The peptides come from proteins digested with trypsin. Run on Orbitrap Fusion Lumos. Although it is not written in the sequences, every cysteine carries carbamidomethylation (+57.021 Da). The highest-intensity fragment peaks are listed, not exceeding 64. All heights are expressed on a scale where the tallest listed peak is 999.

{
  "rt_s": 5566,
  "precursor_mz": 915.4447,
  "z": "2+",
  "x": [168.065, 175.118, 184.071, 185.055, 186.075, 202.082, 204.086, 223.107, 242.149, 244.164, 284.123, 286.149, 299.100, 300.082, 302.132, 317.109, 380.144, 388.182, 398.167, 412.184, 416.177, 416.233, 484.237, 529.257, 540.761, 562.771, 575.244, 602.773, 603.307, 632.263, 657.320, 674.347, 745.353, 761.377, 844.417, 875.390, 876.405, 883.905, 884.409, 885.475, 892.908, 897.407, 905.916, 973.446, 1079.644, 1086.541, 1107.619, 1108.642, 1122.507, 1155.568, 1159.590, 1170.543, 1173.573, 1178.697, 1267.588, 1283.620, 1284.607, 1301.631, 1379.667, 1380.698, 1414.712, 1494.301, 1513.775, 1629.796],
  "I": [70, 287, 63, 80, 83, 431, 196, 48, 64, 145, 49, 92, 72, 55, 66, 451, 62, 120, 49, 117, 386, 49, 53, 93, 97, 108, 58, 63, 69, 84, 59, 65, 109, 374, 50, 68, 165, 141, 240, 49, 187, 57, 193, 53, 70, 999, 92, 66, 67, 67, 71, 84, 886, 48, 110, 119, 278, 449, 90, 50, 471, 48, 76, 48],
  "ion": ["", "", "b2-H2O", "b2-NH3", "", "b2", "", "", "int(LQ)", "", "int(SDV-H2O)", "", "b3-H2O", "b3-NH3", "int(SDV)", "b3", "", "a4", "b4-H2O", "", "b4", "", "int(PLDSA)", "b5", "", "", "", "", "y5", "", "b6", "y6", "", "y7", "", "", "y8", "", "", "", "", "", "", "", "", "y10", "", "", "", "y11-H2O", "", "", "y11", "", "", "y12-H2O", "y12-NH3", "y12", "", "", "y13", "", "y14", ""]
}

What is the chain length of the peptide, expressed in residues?
Number of residues: 17.

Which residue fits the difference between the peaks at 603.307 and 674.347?
That is a gap of 71.040, so it matches alanine (A) (residue mass 71.037).

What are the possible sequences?
1. NSDVLQSPLDSAARDEL [0.99]

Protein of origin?
Procollagen galactosyltransferase 1 (COLGALT1, Q8NBJ5), residues 606 to 622.

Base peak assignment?
m/z 1086.541 = y10; the last 10 residues (PLDSAARDEL), charge 1+.